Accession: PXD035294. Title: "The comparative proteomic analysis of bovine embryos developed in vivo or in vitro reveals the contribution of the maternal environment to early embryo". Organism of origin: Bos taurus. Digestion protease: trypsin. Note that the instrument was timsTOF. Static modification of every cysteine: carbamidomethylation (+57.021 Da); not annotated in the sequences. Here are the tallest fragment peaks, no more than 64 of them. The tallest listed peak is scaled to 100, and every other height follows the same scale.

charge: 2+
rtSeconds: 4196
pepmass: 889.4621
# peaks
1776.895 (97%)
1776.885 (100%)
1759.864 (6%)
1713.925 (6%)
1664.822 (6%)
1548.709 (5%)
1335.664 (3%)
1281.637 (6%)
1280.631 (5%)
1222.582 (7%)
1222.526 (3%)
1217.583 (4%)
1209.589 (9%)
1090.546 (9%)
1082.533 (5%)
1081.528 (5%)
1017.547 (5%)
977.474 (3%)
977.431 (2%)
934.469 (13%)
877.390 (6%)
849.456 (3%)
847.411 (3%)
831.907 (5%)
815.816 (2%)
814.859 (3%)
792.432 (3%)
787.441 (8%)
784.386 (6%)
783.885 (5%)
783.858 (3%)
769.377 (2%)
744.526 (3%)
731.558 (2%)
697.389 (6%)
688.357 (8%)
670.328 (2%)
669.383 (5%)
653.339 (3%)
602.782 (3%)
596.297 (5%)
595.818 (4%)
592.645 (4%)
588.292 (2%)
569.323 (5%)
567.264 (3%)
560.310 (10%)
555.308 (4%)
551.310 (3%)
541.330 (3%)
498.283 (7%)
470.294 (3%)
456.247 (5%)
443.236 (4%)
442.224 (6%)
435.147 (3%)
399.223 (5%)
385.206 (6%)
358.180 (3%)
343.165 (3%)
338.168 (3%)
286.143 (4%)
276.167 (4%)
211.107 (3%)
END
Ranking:
* IVGDLAQFM[Oxidation]VQNGLTR	almost certain, 99%
Chemical formula: C77H128N22O24S | Calculated monoisotopic mass: 1776.9193 Da | Explained intensity: 28% | Bond coverage: 10 of 15 | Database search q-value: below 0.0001 | Protein match: Pyruvate carboxylase, mitochondrial (PC, Q29RK2) | Location: 913-928 | Organism: Bos taurus | Precursor neutral mass: 1776.910 Da | Residues the ladder does not order: V2-D4, N12-L14, T15-R16
Assigned peaks:
| m/z | ion |
|---|---|
| 934.47 | y8 |
| 560.31 | y5 |
| 1090.55 | b10 |
| 1209.59 | y10 |
| 787.44 | y7 |
| 688.36 | y12-H2O++ |
| 498.28 | b5 |
| 697.39 | b7 |
| 1664.82 | y15 |
| 385.21 | b4 |
| 1281.64 | y11 isotope |
| 1082.53 | y9 isotope |
| 1280.63 | y11 |
| 569.32 | b6 |
| 596.30 | y10-H2O++ |
| 1548.71 | y14-NH3 |
| 1081.53 | y9 |
| 669.38 | a7 |
| 276.17 | y2 |
| 551.31 | b6-H2O |
| 470.29 | a5 |
| 541.33 | a6 |